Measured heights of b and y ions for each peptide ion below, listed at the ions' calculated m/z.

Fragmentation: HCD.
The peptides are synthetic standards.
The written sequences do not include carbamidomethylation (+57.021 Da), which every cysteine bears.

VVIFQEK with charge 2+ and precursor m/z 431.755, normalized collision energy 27
> 147.1128	20 y1
> 199.1441	460 b2
> 276.1554	70 y2
> 312.2282	20 b3
> 332.6869	50 y5++
> 404.2140	100 y3
> 551.2824	340 y4
> 664.3665	1000 y5
> 763.4349	160 y6

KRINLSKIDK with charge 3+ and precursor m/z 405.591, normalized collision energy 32
> 147.1128	553 y1
> 262.1397	1000 y2
> 375.2238	605 y3
> 420.7743	184 b7++
> 503.3188	316 y4
> 512.3303	342 b4
> 534.8298	184 b9++
> 543.8351	184 y9++
> 590.3508	526 y5
> 712.4464	237 b6
> 840.5414	158 b7

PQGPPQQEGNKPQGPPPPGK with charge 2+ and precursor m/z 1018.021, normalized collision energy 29
> 283.1401	70 b3
> 380.1928	60 b4
> 398.2398	160 y4
> 495.2926	200 y5
> 592.3453	200 y6
> 605.3042	70 b6
> 649.3668	140 y7
> 733.3628	70 b7
> 819.4052	60 b16++
> 828.4286	60 y16++
> 862.4053	80 b8
> 867.9315	130 b17++
> 874.4781	310 y9
> 876.9550	620 y17++
> 905.4658	1000 y18++
> 969.4951	90 y19++
> 1033.4697	70 b10
> 1161.5647	190 b11
> 1173.6375	220 y12
> 1302.6801	90 y13
> 1386.6760	70 b13
> 1430.7386	90 y14
> 1443.6975	110 b14

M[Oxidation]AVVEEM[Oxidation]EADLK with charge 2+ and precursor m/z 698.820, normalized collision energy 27
> 147.1128	70 y1
> 219.0798	590 b2
> 260.1969	90 y2
> 318.1482	1000 b3
> 375.2238	90 y3
> 417.2166	150 b4
> 446.2609	60 y4
> 540.2499	30 y9++
> 546.2592	50 b5
> 575.3035	60 y5
> 589.7841	20 y10++
> 675.3018	20 b6
> 722.3389	80 y6
> 822.3372	10 b7
> 851.3815	190 y7
> 951.3798	20 b8
> 980.4241	520 y8
> 1022.4169	10 b9
> 1079.4926	890 y9
> 1137.4438	30 b10
> 1178.5609	320 y10
> 1249.5980	50 y11

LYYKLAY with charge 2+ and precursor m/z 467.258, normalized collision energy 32
> 182.0812	920 y1
> 253.1183	280 y2
> 277.1547	310 b2
> 366.2024	140 y3
> 410.7156	20 y6++
> 440.2180	40 b3
> 494.2973	630 y4
> 568.3130	660 b4
> 657.3607	1000 y5
> 681.3970	100 b5
> 752.4341	70 b6
> 820.4240	210 y6

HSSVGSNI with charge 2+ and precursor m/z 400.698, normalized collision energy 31
> 132.1019	400 y1
> 225.0982	1000 b2
> 246.1448	40 y2
> 312.1302	510 b3
> 411.1987	200 b4
> 468.2201	460 b5
> 555.2521	200 b6
> 669.2951	170 b7

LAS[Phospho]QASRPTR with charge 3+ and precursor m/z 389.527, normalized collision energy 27
> 175.1190	800 y1
> 185.1284	650 b2
> 276.1666	310 y2
> 308.6799	300 y5++
> 344.1985	640 y6++
> 352.1268	90 b3
> 373.2194	460 y3
> 408.2278	1000 y7++
> 491.7269	980 y8++
> 527.2455	300 y9++

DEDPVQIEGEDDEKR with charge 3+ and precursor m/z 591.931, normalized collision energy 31
> 175.1190	210 y1
> 245.0768	820 b2
> 303.2139	130 y2
> 331.6588	30 y5++
> 360.1038	330 b3
> 424.6909	90 y7++
> 432.2565	80 y3
> 457.1565	60 b4
> 489.2122	100 y8++
> 545.7542	150 y9++
> 547.2834	110 y4
> 609.7835	270 y10++
> 659.3177	200 y11++
> 662.3104	140 y5
> 684.2835	40 b6
> 707.8441	1000 y12++
> 765.3575	380 y13++
> 791.3530	60 y6
> 848.3745	420 y7
> 977.4171	430 y8
> 1090.5011	330 y9
> 1218.5597	190 y10

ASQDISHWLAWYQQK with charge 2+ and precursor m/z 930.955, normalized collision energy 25
> 147.1128	70 y1
> 275.1714	490 y2
> 402.1619	340 b4
> 403.2299	460 y3
> 515.2460	270 b5
> 566.2933	910 y4
> 602.2780	90 b6
> 673.8356	90 y10++
> 730.3777	280 y11++
> 739.3369	430 b7
> 752.3726	790 y5
> 787.8912	220 y12++
> 823.4097	920 y6
> 851.9205	300 y13++
> 857.9023	200 b14++
> 895.4365	180 y14++
> 925.4163	660 b8
> 936.4938	510 y7
> 1038.5004	810 b9
> 1109.5375	840 b10
> 1122.5731	790 y8
> 1259.6320	570 y9
> 1295.6167	910 b11
> 1346.6641	1000 y10
> 1458.6801	690 b12
> 1459.7480	240 y11
> 1574.7750	110 y12
> 1586.7386	380 b13

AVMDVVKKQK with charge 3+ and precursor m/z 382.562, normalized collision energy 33
> 147.1128	590 y1
> 171.1128	790 b2
> 275.1714	380 y2
> 315.7185	150 y5++
> 365.2527	330 y6++
> 403.2664	800 y3
> 422.7662	630 y7++
> 488.2864	1000 y8++
> 531.3613	860 y4
> 537.8206	130 y9++
> 630.4297	970 y5
> 729.4981	610 y6
> 844.5251	920 y7
> 975.5656	130 y8